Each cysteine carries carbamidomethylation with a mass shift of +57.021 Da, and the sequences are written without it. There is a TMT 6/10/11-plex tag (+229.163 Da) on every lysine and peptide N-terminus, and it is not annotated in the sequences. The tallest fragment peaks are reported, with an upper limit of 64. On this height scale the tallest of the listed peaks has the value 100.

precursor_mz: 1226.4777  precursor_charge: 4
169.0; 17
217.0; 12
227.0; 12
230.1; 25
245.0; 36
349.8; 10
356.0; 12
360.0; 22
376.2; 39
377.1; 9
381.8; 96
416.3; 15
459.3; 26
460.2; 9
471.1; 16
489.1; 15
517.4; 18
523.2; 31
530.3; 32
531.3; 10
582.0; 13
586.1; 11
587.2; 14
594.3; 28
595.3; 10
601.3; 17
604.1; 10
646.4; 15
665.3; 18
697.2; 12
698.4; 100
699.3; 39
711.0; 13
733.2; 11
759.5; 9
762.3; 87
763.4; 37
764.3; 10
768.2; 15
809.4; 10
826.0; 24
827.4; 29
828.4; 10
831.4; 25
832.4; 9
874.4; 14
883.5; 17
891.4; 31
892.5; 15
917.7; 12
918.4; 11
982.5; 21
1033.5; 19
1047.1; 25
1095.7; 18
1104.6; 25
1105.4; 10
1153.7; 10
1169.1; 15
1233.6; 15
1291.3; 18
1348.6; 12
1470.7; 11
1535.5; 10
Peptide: KEDSDEEEDDDS[Phospho]EEDEEDDEDEDEDEDEIEPAAM[Oxidation]K 99%
Precursor error: -0.8 ppm
Matched intensity: 67%
Bond coverage: 17 of 34
Protein match: Nucleolin (NCL, P19338)
Species: Homo sapiens
Stretches of unproven order: E2-D3, S12-D15, E16-I29
Assignments:
- b2-18, 698.4
- y5^2, 381.8
- y5, 762.3
- y1, 376.2
- b2-18 iso1, 699.3
- y5 iso1, 763.4
- y2, 523.2
- y6, 891.4
- y3, 594.3
- b3, 831.4
- b14-98^2, 1047.1
- b15-98^2 or y17-17^2, 1104.6
- b10^2, 826.0
- b13-98^2, 982.5
- b5, 1033.5
- y4, 665.3
- b5^2, 517.4
- b11^2, 883.5
- b3^2, 416.3
- b16-98^2, 1169.1
- y6 iso1, 892.5
- b17-98^2, 1233.6
- b7^2, 646.4
- b9^2, 768.2
- y6-17, 874.4
- b1, 587.2
- b6^2, 582.0
- b8^2, 711.0
- b19-98^2 or y21-17^2, 1348.6
- b21-98^2, 1470.7
- b4, 918.4
- b9 or b22-98^2, 1535.5
- b15^2, 1153.7
- y3 iso1, 595.3
- b3 iso1, 832.4
- y1 iso1, 377.1

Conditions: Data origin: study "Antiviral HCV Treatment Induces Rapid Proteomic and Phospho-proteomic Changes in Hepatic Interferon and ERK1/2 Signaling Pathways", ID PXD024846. This one is from Homo sapiens. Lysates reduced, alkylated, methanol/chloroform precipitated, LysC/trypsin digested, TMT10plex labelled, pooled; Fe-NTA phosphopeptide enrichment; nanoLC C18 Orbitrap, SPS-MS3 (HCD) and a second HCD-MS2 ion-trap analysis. Experimental condition: material: liver biopsy; clinical group: chronic hepatitis C virus infection; treatment: before and after direct-acting antiviral therapy mixed in TMT plex. Data were collected on Orbitrap Fusion. Fragment masses are of low resolution, good to about 0.5 m/z.